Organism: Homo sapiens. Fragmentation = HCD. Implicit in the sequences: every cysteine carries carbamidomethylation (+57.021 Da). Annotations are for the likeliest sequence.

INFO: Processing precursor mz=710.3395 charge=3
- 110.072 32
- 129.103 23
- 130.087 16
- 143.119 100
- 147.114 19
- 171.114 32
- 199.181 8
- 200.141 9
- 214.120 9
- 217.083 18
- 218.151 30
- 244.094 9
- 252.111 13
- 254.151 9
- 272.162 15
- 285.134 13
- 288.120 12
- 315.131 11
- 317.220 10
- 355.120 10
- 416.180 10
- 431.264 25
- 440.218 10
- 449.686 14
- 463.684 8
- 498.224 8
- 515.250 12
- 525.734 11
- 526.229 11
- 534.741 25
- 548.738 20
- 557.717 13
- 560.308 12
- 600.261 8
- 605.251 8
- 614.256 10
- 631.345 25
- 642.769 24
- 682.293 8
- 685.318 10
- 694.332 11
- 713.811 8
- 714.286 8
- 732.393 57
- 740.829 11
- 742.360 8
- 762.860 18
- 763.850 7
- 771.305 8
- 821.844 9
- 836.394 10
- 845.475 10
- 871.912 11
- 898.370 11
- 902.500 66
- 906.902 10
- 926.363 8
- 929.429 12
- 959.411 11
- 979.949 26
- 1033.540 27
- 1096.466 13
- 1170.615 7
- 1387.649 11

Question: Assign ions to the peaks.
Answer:
y1+ +K 147.114
y2+ +A 218.151
y3+ +V 317.220
y4+ +N 431.264
y5+ +E 560.308
y6+ +A 631.345
y7+ +T 732.393
y8+ +I 845.475
y9+ +G 902.500
y10+ +M 1033.540
b8+ 959.411
b9+ +H 1096.466
b9++ 548.738
b10++ +M 614.256
b11++ +G 642.769
b16++ 906.902
y1-H2O+ 129.103
y1-NH3+ 130.087
y2-H2O+ 200.141
b10-H2O++ 605.251
b13-H2O++ 740.829
GI-CO internal 143.119
GI internal 171.114
NV internal 214.120
TD internal 217.083
EN internal 244.094
HN internal 252.111
GIT-H2O internal 254.151
GIT internal 272.162
FH internal 285.134
TDA internal 288.120
AEN internal 315.131
TAEN internal 416.180
imm H 110.072

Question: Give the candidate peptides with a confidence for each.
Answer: LTDAFHNCHMGITAENVAK, very strong

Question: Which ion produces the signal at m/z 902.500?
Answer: For m/z 902.500, the assignment is y9+: the last 9 residues (GITAENVAK), charge 1+.

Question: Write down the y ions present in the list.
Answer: y1, y2, y3, y4, y5, y6, y7, y8, y9 and y10.

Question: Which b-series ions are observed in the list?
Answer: b8, b9, b10, b11 and b16.

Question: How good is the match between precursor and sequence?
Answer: The calculated m/z equals 710.3349; accordingly, the error equals +6.4 ppm.